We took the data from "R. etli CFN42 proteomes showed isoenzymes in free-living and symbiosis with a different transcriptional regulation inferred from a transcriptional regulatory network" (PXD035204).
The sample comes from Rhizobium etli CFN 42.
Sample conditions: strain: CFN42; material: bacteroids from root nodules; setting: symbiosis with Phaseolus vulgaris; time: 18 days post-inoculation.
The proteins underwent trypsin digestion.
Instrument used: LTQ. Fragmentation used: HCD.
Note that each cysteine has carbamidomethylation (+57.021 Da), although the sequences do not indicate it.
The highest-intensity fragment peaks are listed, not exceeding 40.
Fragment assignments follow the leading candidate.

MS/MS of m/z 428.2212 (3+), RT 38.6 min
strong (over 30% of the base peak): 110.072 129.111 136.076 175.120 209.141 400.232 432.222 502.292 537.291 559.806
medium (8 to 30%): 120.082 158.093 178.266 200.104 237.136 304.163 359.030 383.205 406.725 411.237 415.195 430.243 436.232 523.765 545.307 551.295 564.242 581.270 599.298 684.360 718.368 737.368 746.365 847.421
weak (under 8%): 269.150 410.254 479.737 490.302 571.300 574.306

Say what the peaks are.
175.120: y1 +R
400.232: y3 +PQ
537.291: y4 +H
269.150: y4^2
684.360: y5 +F
847.421: y6 +Y
523.765: y8^2 +AQ
237.136: b2 +HV
436.232: b4 +AQ
599.298: b5 +Y
746.365: b6 +F
158.093: y1-NH3
383.205: y3-NH3
479.737: y7-NH3^2
209.141: a2
571.300: a5
718.368: a6
200.104: AQ internal
110.072: Imm-H
120.082: Imm-F
136.076: Imm-Y

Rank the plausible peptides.
1. HVAQYFHPQR [near certain, 99%]

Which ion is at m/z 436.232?
m/z 436.232 represents b4, namely the first 4 residues (HVAQ), charge 1+.